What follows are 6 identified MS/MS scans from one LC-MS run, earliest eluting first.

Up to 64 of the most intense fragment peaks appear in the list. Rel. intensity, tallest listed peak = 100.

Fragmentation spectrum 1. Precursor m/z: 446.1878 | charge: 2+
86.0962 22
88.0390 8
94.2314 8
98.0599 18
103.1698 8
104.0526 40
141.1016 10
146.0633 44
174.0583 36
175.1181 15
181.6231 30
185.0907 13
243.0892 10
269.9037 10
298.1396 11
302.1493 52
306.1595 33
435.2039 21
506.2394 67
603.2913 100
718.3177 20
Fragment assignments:
175.1181 y1 +R
306.1595 y2 +M
435.2039 y3 +E
506.2394 y4 +A
603.2913 y5 +P
302.1493 y5++
718.3177 y6 +D
174.0583 b1 +[Acetyl]-M
146.0633 a1
298.1396 internal PAE
88.0390 Imm-D
104.0526 Imm-M
Assignment: [Acetyl]-MDPAEMR 0.99
Mass error: -1.8 ppm | Backbone bonds with an ion: 6 of 6 | Protein match: Outer envelope pore protein 16-3, chloroplastic/mitochondrial (OEP163, O48528)

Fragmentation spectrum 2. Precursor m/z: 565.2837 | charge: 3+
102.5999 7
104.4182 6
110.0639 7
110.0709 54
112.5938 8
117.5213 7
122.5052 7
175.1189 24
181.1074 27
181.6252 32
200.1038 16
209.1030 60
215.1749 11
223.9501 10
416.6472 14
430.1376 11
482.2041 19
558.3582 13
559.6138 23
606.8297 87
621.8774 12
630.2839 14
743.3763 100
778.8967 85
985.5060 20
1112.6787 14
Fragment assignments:
175.1189 y1 +R
985.5060 y8
606.8297 y10++ +AR
743.3763 y13++ +SAD
778.8967 y14++ +A
209.1030 b2 +HA
482.2041 b5 +SAD
181.1074 a2
559.6138 precursor-NH3+++
110.0709 Imm-H
Assignment: HASADARPWAELVDR 0.90
Mass error: -2.3 ppm | Backbone bonds with an ion: 5 of 14

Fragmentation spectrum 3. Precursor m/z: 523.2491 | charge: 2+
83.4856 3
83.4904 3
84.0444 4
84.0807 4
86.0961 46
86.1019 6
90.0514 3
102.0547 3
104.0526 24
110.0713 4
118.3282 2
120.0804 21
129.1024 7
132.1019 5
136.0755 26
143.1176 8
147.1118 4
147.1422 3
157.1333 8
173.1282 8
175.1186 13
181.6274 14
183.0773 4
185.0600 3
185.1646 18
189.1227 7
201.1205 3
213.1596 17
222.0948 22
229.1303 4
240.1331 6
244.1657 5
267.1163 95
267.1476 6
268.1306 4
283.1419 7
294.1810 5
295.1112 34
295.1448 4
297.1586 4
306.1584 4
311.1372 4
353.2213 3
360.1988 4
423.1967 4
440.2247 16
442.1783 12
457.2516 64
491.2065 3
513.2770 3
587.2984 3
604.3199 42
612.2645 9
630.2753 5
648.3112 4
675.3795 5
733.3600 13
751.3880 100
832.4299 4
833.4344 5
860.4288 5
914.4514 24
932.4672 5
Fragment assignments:
175.1186 y1 +R
360.1988 y3 +GQ
457.2516 y4 +P
229.1303 y4++
604.3199 y5 +F
751.3880 y6 +F
914.4514 y7 +Y
295.1112 b2 +MY
442.1783 b3 +F
440.2247 y4-NH3
587.2984 y5-NH3
267.1163 a2
267.1476 internal FF-CO
283.1419 internal PGQ
295.1448 internal FF
311.1372 internal YF
84.0444 Imm-Q-NH3
104.0526 Imm-M
120.0804 Imm-F
136.0755 Imm-Y
Assignment: MYFFPGQR 0.99
Mass error: -1.4 ppm | Backbone bonds with an ion: 6 of 7

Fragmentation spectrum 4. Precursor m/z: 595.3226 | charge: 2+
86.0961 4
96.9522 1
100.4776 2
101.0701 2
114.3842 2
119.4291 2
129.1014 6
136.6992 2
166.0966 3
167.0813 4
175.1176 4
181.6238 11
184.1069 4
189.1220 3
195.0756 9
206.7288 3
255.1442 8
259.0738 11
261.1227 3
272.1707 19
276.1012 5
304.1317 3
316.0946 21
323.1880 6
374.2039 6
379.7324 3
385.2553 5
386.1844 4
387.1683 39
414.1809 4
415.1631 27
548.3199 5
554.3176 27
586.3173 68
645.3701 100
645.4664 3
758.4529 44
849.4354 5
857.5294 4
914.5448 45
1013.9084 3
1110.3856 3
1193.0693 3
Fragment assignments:
175.1176 y1 +R
272.1707 y2 +P
385.2553 y3 +I
548.3199 y4 +Y
645.3701 y5 +P
323.1880 y5++
758.4529 y6 +L
379.7324 y6++
857.5294 y7 +V
914.5448 y8 +G
276.1012 b2 +QM[Oxidation]
255.1442 y2-NH3
259.0738 b2-NH3
316.0946 b3-NH3
414.1809 b4-H2O
415.1631 b4-NH3
101.0701 a1
586.3173 precursor-H2O++
261.1227 internal PY
304.1317 internal M[Oxidation]GV
374.2039 internal LPY
86.0961 Imm-L/I
Assignment: QM[Oxidation]GVLPYIPR 0.99
Mass error: -1.6 ppm | Backbone bonds with an ion: 8 of 9

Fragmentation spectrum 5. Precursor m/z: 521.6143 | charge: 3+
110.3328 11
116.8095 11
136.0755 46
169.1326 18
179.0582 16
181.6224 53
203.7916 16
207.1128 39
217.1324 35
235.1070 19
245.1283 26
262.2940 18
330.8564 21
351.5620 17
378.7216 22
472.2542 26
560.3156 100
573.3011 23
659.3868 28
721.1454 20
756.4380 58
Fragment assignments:
560.3156 y5
659.3868 y6 +V
756.4380 y7 +P
378.7216 y7++
235.1070 b2 +YA
207.1128 a2
217.1324 internal PF-CO
245.1283 internal PF
472.2542 internal PFLN
573.3011 internal PFLNT
136.0755 Imm-Y
Assignment: YAPFLNTPVSAVQR 0.90
Mass error: -2.7 ppm | Backbone bonds with an ion: 4 of 13 | Protein match: AT3g02420/F16B3_5 (At3g02420, Q9M898)

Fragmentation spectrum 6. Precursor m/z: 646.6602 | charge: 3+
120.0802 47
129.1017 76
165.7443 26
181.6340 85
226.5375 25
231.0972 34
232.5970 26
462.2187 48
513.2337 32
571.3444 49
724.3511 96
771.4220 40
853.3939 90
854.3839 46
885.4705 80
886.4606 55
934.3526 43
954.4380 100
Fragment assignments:
462.2187 y4
724.3511 y6 +YV
853.3939 y7 +E
954.4380 y8 +T
571.3444 b5
771.4220 b7 +AE
885.4705 b8 +N
129.1017 y1-H2O
231.0972 internal TE
Assignment: KTLDIAENVTEYVDEAK 0.90
Mass error: -2.2 ppm | Backbone bonds with an ion: 7 of 16

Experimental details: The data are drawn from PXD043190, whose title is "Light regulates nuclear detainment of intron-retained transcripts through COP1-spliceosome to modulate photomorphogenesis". The sample is from Arabidopsis thaliana. The sample: genotype: DCS2 overexpression (YFP tag); treatment: immunoprecipitation bait DCS2 (YFP tag). Protease for the digest: trypsin. MS instrument: Orbitrap Fusion | fragmentation: HCD.